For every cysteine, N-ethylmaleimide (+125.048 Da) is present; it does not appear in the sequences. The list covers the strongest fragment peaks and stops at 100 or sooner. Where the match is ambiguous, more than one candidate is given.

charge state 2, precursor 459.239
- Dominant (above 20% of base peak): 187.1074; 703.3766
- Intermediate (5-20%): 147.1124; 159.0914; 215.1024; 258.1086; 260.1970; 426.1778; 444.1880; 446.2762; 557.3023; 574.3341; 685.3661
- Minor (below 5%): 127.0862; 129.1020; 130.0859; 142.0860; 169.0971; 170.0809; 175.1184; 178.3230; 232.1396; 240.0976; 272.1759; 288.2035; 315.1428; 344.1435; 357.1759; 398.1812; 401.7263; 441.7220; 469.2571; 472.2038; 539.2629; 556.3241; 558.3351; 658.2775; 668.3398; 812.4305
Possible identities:
1. DVEQWLK - 0.99
PTMs: none
Monoisotopic mass: 916.4654 Da
Explained intensity: 90%
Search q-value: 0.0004
Order not shown by the fragments: none
Ion assignments: 187.1074: a2; 703.3766: y5; 215.1024: b2; 685.3661: y5-H2O; 574.3341: y4; 147.1124: y1; 446.2762: y3; 444.1880: internal-EQW; 426.1778: internal-EQW-H2O; 258.1086: internal-EQ; 159.0914: immonium W; 260.1970: y2; 557.3023: y4-NH3; 130.0859: y1-NH3; 556.3241: y4-H2O; 129.1020: y1-H2O; 240.0976: internal-EQ-H2O; 472.2038: b4; 357.1759: internal-VEQ; 401.7263: y6²⁺; 344.1435: b3; 315.1428: internal-QW; 658.2775: b5

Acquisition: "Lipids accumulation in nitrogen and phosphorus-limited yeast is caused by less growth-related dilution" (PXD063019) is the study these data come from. Species listed for the study: Yarrowia lipolytica and Rhodotorula toruloides. Experimental condition: strain: IFO0880; material: cells; method: label-free data-dependent acquisition, Orbitrap Fusion Lumos. The protease used was trypsin. The experiment used HCD for fragmentation.